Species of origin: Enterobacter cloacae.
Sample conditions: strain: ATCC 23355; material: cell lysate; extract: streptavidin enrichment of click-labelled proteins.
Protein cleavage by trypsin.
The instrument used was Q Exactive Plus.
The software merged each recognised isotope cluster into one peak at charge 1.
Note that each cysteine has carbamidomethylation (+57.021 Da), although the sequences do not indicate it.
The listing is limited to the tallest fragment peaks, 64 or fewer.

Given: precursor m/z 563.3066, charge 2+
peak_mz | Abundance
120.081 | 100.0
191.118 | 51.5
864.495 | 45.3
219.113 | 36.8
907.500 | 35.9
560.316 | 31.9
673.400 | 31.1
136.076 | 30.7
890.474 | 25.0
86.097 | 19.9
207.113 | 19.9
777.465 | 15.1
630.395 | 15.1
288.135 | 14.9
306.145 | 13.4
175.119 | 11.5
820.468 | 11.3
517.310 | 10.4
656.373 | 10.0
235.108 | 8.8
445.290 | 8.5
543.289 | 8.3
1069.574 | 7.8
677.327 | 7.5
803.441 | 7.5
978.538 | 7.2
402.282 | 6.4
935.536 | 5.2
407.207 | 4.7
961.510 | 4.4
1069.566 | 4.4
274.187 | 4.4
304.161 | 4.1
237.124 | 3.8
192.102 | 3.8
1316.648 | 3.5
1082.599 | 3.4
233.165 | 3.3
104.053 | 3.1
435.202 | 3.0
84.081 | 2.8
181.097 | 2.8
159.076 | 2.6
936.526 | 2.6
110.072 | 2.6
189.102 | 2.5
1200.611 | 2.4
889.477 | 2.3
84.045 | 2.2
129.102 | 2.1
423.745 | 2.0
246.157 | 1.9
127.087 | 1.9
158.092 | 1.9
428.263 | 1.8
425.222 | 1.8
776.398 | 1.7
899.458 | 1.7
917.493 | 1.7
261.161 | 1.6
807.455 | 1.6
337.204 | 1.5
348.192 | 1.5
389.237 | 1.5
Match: FASFIDK(+43.01)VR
Reliability: fairly confident, 90%
Next best: none close
Modified residues: carbamylation on K7
Molecular formula: C52H80N14O14
Monoisotopic mass: 1124.5978 Da
Precursor mass error: +0.7 ppm
Stretches of unproven order: none
Peak identities: 86.097 (immonium L/I), 120.081 (immonium F), 158.092 (y(1)-17), 159.076 (internal AS), 175.119 (y(1)), 191.118 (a(2)), 207.113 (internal SF-28), 219.113 (b(2)), 233.165 (internal FI-28), 235.108 (internal SF), 261.161 (internal FI), 274.187 (y(2)), 288.135 (b(3)-18), 306.145 (b(3)), 337.204 (y(5)^2), 348.192 (internal SFI), 428.263 (y(3)-17), 435.202 (b(4)-18), 445.290 (y(3)), 543.289 (y(4)-17), 560.316 (y(4)), 656.373 (y(5)-17), 673.400 (y(5)), 803.441 (y(6)-17), 820.468 (y(6)), 890.474 (y(7)-17), 907.500 (y(7)), 961.510 (y(8)-17), 978.538 (y(8))